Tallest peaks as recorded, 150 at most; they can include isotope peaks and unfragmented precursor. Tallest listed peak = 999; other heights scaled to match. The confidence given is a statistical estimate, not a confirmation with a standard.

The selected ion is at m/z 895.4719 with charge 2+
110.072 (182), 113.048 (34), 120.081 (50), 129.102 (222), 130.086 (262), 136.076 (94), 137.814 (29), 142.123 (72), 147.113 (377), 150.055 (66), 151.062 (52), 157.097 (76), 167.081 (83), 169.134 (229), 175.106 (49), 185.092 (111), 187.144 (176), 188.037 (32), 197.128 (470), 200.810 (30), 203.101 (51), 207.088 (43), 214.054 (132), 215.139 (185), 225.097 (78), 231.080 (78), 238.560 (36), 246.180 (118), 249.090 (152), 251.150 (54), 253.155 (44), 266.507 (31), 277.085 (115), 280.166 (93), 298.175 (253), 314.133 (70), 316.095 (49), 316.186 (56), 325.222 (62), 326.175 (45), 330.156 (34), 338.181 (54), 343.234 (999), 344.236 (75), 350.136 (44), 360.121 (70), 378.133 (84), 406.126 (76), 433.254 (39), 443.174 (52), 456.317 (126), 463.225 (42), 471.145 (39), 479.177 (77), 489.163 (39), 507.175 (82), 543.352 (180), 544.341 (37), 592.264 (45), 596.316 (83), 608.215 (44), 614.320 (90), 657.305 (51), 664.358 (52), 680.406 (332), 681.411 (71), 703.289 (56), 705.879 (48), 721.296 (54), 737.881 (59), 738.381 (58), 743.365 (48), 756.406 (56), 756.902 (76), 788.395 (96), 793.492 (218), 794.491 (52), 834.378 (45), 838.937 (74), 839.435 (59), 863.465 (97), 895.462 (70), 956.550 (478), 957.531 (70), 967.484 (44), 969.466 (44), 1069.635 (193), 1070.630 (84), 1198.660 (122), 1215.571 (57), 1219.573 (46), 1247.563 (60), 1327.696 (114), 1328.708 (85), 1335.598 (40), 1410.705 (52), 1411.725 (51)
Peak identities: no assignments
Proposed sequence: no confident match

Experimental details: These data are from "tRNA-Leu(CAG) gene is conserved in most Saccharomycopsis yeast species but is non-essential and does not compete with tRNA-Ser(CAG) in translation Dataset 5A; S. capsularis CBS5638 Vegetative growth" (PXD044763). Taxon: Saccharomycopsis capsularis. The study asks whether the tRNA-Leu(CAG) gene retained in Saccharomycopsis yeasts takes part in translation of CUG codons, which are normally read as serine. This dataset holds proteomics of S. capsularis strain CBS5638 grown vegetatively, with peptide fractions and a whole cell lysate analysed to check whether CUG sites are translated as Ser or Leu. Sample details: strain: CBS5638; material: cells; time: 3 days (vegetative growth); medium: YPD agar. Proteins were subjected to digestion with trypsin. Instrument = Q Exactive; fragmentation = HCD.